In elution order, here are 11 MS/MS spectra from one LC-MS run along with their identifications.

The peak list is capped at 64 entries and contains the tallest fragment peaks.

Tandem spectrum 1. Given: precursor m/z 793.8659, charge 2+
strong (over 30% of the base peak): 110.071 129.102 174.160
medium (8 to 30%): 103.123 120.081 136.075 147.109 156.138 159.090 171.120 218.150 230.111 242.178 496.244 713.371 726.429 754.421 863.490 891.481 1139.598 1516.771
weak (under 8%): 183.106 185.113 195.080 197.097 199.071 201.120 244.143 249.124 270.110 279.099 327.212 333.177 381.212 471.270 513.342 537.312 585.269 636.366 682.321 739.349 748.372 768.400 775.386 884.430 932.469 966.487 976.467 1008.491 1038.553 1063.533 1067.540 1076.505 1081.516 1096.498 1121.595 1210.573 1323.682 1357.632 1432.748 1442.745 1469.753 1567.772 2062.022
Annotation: 381.21: y3, 537.31: y5, 636.37: y6, 966.49: y9, 1081.52: y10, 1210.57: y11, 1357.63: y12, 230.11: b2, 129.10: y1-H2O, 120.08: Imm-F
Sequence: TQFEN[Deamidated]SNEVGVFSK
Chance of being right: 85%
Next best: anything else - 15%

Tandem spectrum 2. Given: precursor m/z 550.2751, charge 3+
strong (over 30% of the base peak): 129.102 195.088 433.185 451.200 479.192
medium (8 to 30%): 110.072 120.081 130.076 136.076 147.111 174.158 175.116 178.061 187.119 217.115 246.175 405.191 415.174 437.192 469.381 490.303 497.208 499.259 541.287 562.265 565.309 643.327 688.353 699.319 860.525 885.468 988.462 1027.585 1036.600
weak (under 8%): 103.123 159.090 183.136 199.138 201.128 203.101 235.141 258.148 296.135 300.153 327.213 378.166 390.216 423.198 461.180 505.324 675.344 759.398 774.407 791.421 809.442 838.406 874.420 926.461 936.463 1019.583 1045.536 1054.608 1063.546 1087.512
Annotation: 175.12: y1, 541.29: y5, 688.35: y6, 759.40: y7, 874.42: y8, 988.46: y9, 1087.51: y10, 675.34: y12^2, 300.15: b3, 110.07: Imm-H, 120.08: Imm-F, 136.08: Imm-Y
Sequence: LADVYVNDAFGTAHR
Chance of being right: 95%

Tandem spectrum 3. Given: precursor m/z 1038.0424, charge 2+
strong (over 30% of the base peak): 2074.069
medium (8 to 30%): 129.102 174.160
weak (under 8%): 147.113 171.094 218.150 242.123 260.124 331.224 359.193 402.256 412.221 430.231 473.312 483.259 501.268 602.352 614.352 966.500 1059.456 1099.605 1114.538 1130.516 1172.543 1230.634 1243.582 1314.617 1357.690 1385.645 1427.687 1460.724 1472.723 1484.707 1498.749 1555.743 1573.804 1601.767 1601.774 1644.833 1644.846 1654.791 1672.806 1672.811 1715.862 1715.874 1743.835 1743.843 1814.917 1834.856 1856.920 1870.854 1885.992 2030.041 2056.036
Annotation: 147.11: y1, 218.15: y2, 473.31: y5, 602.35: y6, 1230.63: y11, 1460.72: y13, 1573.80: y14, 1644.85: y15, 1715.87: y16, 1885.99: y18, 260.12: b3, 359.19: b4, 430.23: b5, 501.27: b6, 614.35: b7, 1099.61: b11, 1357.69: b13, 1472.72: b14, 1601.77: b15, 1672.81: b16, 1743.84: b17, 1856.92: b18, 129.10: y1-H2O, 1114.54: y10-NH3, 412.22: b5-H2O, 483.26: b6-H2O, 1654.79: b16-H2O, 2074.07: p
Sequence: TSAVAALTEVREEDEAALAK with an M+1 precursor
Chance of being right: 99%

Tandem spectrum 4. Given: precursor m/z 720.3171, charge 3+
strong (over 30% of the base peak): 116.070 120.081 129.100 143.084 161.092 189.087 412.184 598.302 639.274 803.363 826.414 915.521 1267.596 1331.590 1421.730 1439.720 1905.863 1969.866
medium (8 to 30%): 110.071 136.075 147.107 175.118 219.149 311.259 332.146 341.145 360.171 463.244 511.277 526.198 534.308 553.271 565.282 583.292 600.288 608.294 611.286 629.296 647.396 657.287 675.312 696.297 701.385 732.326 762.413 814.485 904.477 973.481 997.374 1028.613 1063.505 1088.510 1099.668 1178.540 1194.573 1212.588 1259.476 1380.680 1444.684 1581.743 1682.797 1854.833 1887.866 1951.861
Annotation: 175.12: y1, 598.30: y4, 826.41: y6, 973.48: y7, 1088.51: y8, 1331.59: y11, 1444.68: y12, 1581.74: y13, 1682.80: y14, 1854.83: y16, 1969.87: y17, 189.09: b2, 534.31: y4-CH4SO, 762.41: y6-CH4SO, 1267.60: y11-CH4SO, 1380.68: y12-CH4SO, 1905.86: y17-CH4SO, 1951.86: y17-H2O, 161.09: a2, 110.07: Imm-H, 120.08: Imm-F, 136.08: Imm-Y
Sequence: STN[Deamidated]GDTHLGGEDFDIYM[Oxidation]LR with an M+1 precursor
Chance of being right: 90%

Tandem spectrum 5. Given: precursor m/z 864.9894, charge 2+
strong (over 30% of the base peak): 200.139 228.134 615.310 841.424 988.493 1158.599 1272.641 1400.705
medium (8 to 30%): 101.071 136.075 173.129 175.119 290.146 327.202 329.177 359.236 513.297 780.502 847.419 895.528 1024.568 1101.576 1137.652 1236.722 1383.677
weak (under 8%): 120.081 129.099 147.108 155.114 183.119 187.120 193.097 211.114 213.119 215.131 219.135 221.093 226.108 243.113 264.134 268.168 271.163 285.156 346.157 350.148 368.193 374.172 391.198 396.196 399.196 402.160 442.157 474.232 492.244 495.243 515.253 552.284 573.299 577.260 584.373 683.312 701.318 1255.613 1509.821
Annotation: 584.37: y6, 780.50: y8, 895.53: y9, 1024.57: y10, 1137.65: y11, 1236.72: y12, 329.18: b3, 492.24: b4, 1272.64: b12, 1509.82: y14-H2O, 474.23: b4-H2O, 573.30: b5-H2O, 1255.61: b12-NH3, 173.13: a2, 228.13: internal-VAG, 268.17: internal-PVA, 391.20: internal-VQY, 101.07: Imm-Q, 136.08: Imm-Y
Sequence: TVQYVLEDPVAGPLVK with an M+1 precursor
Chance of being right: 90%

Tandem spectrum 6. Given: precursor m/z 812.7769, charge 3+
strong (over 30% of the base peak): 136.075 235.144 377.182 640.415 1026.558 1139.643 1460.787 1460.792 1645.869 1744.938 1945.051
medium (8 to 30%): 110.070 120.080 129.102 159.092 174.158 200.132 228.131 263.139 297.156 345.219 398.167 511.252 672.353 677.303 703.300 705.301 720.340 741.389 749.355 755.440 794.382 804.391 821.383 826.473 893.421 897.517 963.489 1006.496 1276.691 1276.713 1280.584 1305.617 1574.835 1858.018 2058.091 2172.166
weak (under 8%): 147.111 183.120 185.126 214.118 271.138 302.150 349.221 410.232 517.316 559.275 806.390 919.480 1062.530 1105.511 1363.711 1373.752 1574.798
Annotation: 640.42: y6, 755.44: y7, 826.47: y8, 897.52: y9, 1026.56: y10, 1139.64: y11, 1276.69: y12, 1460.79: y14, 1574.84: y15, 1645.87: y16, 1744.94: y17, 1858.02: y18, 1945.05: y19, 2172.17: y21, 263.14: b2, 377.18: b3, 235.14: a2, 214.12: internal-VN, 110.07: Imm-H, 136.08: Imm-Y
Sequence: YVNLSLVANPSHLEAADPVVLGR with an M+2 precursor
Chance of being right: 99%

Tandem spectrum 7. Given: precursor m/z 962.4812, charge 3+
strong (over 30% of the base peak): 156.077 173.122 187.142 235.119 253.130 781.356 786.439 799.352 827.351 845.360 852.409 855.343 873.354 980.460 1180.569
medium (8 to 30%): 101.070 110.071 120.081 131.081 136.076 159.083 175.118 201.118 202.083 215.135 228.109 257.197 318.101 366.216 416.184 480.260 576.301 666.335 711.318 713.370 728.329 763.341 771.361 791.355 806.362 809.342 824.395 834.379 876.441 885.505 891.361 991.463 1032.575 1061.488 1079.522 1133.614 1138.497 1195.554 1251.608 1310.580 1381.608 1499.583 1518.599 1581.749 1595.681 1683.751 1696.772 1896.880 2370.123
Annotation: 175.12: y1, 576.30: y5, 713.37: y6, 876.44: y7, 991.46: y8, 1195.55: y10, 1310.58: y11, 1381.61: y12, 1581.75: y14, 791.36: y14^2, 1696.77: y15, 1896.88: y17, 2370.12: y22, 215.14: b2, 187.14: a2, 110.07: Imm-H, 120.08: Imm-F, 136.08: Imm-Y
Sequence: TLSNVTSATISIDSLADGFDYHSSINR with an M+1 precursor
Chance of being right: 85%
Next best: TLSN[Deamidated]VTSATISIDSLADGFDYHSSINR - 5%
The 1 Da shift has two readings: isotope or deamidation.

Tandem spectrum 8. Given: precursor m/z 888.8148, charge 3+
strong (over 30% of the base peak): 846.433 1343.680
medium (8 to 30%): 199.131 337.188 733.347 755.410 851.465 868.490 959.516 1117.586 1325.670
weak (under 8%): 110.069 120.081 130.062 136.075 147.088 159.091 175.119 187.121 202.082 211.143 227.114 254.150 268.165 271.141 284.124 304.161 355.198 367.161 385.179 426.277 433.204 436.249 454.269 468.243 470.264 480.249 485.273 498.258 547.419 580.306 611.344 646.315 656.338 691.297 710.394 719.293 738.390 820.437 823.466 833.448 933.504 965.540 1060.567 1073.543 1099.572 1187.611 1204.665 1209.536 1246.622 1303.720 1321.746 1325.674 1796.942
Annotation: 175.12: y1, 304.16: y2, 433.20: y3, 646.32: y5, 733.35: y6, 846.43: y7, 959.52: y8, 1060.57: y9, 1117.59: y10, 1246.62: y11, 1343.68: y12, 1796.94: y17, 485.27: b5, 656.34: b7, 755.41: b8, 868.49: b9, 965.54: b10, 1321.75: b14, 1099.57: y10-H2O, 1325.67: y12-H2O, 254.15: b3-H2O, 468.24: b5-NH3, 851.47: b9-NH3, 1204.67: b13-H2O, 202.08: internal-SN, 211.14: internal-LP, 268.17: internal-PLG, 271.14: internal-NVG, 284.12: internal-PEG, 355.20: internal-PLGS, 454.27: internal-PLGSV, 498.26: internal-PEGTI, 611.34: internal-PEGTII
Sequence: ASLNVGNVLPLGSVPEGTIISNVEER
Chance of being right: 99%

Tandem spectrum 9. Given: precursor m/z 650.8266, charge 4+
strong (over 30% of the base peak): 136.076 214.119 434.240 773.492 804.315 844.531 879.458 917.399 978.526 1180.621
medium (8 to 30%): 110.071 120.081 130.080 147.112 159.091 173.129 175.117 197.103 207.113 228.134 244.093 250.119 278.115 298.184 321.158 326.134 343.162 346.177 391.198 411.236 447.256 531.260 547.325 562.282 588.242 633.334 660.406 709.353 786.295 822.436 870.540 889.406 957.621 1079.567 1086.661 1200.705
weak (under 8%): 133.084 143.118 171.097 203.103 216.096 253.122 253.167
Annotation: 147.11: y1, 447.26: y4, 562.28: y5, 709.35: y6, 822.44: y7, 879.46: y8, 978.53: y9, 1079.57: y10, 1180.62: y11, 588.24: b5, 804.32: b7, 917.40: b8, 346.18: y6-H2O^2, 207.11: a2, 889.41: a8, 203.10: internal-TT, 228.13: internal-LN, 250.12: internal-NY-CO, 278.12: internal-NY, 391.20: internal-LNY, 110.07: Imm-H, 120.08: Imm-F, 136.08: Imm-Y
Sequence: SFTHDTDILNYLTTVGLFDDGKK
Chance of being right: 99%

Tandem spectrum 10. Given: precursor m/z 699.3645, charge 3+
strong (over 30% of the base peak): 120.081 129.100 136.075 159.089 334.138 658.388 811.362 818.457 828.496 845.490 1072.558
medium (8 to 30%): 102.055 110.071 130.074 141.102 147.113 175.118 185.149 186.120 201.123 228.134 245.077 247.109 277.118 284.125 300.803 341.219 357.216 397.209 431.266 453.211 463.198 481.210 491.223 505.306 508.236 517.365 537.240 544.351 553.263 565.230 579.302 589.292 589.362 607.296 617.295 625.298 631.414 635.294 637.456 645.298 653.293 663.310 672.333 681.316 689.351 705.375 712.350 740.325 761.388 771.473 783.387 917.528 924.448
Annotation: 147.11: y1, 544.35: y5, 658.39: y6, 771.47: y7, 828.50: y8, 1072.56: y10, 740.33: b7, 811.36: b8, 924.45: b9, 357.22: y3-NH3, 228.13: internal-GGI, 341.22: internal-IQV, 102.06: Imm-E, 136.08: Imm-Y
Sequence: YGEGGIYAIVDEGLNGIQVK with an M+1 precursor
Chance of being right: 90%

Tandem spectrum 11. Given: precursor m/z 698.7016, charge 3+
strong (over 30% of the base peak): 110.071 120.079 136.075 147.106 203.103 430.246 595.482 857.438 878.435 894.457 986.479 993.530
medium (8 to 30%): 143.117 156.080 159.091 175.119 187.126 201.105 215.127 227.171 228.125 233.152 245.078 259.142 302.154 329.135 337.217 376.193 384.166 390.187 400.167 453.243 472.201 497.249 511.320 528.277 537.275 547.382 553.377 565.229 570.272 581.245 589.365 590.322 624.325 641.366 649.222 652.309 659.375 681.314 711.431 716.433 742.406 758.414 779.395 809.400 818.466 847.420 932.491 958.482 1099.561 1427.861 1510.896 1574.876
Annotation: 894.46: y7, 993.53: y8, 528.28: b4, 641.37: b5, 742.41: b6, 857.44: b7, 986.48: b8, 1099.56: b9, 958.48: a8, 472.20: internal-DELN, 136.08: Imm-Y
Sequence: RIEELTDEIVDELNYLK with an M+2 precursor
Chance of being right: 99%

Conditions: Proteins were digested with trypsin.